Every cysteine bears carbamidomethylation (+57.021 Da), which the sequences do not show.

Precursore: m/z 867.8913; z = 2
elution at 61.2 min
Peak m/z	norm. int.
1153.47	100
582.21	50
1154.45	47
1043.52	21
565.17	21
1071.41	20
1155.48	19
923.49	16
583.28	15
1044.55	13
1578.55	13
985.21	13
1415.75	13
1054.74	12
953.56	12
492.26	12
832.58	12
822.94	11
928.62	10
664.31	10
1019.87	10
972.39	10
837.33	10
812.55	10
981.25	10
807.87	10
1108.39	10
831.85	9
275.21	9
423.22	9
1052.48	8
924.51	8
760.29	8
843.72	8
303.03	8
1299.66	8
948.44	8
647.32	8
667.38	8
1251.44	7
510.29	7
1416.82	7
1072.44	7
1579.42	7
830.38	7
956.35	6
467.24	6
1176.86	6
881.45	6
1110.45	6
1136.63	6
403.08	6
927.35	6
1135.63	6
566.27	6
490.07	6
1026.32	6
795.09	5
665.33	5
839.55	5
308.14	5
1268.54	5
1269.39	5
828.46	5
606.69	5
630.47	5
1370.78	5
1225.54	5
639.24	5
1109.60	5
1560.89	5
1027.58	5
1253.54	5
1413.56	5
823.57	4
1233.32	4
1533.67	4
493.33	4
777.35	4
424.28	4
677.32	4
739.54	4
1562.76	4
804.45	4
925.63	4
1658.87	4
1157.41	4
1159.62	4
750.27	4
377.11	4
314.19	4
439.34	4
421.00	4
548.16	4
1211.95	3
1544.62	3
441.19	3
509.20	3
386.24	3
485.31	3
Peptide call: RYFDTECVPMNFR (confident, 99%)
PTMs: only the fixed ones
Molecular formula: C76H111N21O22S2
Intensity explained: 46%
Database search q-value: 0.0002
Protein match: Protein Z-dependent protease inhibitor (SERPINA10, Q9UK55)
Order taken from the database: P9-M10, F12-R13
Ion assignments:
y9 1153.47
b4 582.21
y9+i 1154.45
b4-NH3 565.17
b8 1071.41
y7 923.49
b4+i 583.28
y12 1578.55
y11 1415.75
y5 664.31
b7 972.39
y8 1052.48
y7+i 924.51
b2-NH3 303.03
b10 1299.66
y5-NH3 647.32
y10-NH3 1251.44
y11+i 1416.82
b8+i 1072.44
y12+i 1579.42
b3 467.24
b4-NH3+i 566.27
y10 1268.54
y10+i 1269.39
b11 1413.56
a3 439.34

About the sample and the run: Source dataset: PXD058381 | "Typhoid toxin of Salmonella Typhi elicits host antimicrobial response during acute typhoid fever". The sample material stems from Homo sapiens. Digestion: trypsin. The peptide ions were fragmented by CID; the mass spectrometer was LTQ Orbitrap Elite. Low-resolution MS/MS; allow 0.5 m/z on fragment masses.